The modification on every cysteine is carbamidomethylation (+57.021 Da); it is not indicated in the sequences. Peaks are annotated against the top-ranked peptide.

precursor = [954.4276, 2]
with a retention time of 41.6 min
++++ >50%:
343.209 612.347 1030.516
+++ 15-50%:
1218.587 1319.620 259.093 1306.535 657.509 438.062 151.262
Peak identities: {"343.21": "y(3)", "612.35": "y(6)", "1030.52": "y(10)", "1218.59": "y(12)", "259.09": "internal EE"}
Best match: SDEEQTSTTTDTPATPAR
Probability correct: 90%
Modified residues: none
Chemical formula: C75H122N22O36
Calculated mass: 1906.8392 Da
Bonds covered: 4 of 17
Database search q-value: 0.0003
Source protein: LPS-assembly lipoprotein LptE (lptE, Q8XBN9)
Organism: Escherichia coli
Observed mass: 1906.841 Da

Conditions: The sample analysed here came from Escherichia coli. Protease used: trypsin. Mass spectrometer Q Exactive Plus, fragmentation HCD.